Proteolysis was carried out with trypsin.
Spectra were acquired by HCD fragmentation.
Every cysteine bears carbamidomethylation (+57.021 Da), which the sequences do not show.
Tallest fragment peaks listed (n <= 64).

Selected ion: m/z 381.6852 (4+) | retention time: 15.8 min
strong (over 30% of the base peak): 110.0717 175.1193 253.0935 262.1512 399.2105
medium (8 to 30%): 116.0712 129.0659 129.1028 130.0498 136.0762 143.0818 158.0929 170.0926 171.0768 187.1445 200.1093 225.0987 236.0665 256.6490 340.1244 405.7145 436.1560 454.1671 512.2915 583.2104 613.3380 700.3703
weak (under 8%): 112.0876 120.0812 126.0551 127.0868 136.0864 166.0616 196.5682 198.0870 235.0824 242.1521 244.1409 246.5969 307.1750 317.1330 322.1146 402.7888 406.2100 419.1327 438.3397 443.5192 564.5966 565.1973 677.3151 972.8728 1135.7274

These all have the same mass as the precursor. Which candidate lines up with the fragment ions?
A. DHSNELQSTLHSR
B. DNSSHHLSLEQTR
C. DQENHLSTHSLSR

Option A: DHSNELQSTLHSR. For the b and y ions, the match counts are 13 for A, 1 for B and 3 for C.

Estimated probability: 0.99
Peak identities: 110.07 is imm. H; 253.09 is b2; 399.21 is y3; 175.12 is y1; 262.15 is y2; 225.10 is a2; 512.29 is y4; 583.21 is b5; 200.11 is y3++; 405.71 is y7-H2O++; 340.12 is b3; 613.34 is y5; 700.37 is y6; 454.17 is b4; 436.16 is b4-H2O; 158.09 is y1-NH3; 256.65 is y4++; 307.18 is y5++; 565.20 is b5-H2O; 406.21 is y7-NH3++; 235.08 is b2-H2O; 244.14 is y2-H2O; 322.11 is b3-H2O; 112.09 is imm. R-NH3; 242.15 is int(LQ)